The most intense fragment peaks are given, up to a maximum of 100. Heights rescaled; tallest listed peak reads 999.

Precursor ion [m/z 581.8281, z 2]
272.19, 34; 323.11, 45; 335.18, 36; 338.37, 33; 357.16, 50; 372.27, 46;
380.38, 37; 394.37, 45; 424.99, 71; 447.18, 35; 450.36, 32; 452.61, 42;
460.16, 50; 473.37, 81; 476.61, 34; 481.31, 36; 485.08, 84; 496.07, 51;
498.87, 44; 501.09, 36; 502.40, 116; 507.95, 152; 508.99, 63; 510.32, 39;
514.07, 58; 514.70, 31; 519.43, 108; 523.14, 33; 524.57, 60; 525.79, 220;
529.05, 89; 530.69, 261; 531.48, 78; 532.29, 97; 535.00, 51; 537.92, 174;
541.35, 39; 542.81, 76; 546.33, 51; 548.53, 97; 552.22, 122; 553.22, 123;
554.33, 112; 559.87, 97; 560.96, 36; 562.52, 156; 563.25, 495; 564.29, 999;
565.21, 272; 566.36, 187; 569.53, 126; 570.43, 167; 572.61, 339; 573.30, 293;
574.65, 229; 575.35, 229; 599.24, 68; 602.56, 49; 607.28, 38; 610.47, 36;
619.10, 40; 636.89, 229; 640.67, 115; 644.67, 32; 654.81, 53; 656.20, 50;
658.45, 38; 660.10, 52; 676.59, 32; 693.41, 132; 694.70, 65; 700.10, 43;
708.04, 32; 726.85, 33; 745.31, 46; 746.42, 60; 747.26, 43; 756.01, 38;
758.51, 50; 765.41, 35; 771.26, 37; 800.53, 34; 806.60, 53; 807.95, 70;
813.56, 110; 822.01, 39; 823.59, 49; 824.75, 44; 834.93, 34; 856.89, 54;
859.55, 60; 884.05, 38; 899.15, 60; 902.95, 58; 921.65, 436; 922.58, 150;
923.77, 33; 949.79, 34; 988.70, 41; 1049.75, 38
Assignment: LKDLEFIER
Chance of being right: 0.99
Elemental formula: C53H87N13O16
Mass error: +2.0 ppm
Cleavages seen: 7 of 8
Source protein: Obg-like ATPase 1 (SELMODRAFT_158442, D8SQ90)
Observed mass: 1161.642 Da
Order not shown by the fragments: L1-K2
Ion assignments: 564.29 = y4, 693.41 = y5, 921.65 = y7, 357.16 = b3, 599.24 = b5, 746.42 = b6, 859.55 = b7, 988.70 = b8, 546.33 = y4-H2O, 572.61 = precursor-H2O²⁺, 565.21 = y4+i, 922.58 = y7+i

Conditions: Source species: Selaginella moellendorffii. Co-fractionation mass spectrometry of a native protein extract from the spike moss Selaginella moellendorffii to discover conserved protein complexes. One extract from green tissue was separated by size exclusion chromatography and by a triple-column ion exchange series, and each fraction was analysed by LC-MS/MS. The proteins were cleaved with trypsin. Measured on Orbitrap Fusion Lumos. Low-resolution MS/MS; allow 0.5 m/z on fragment masses.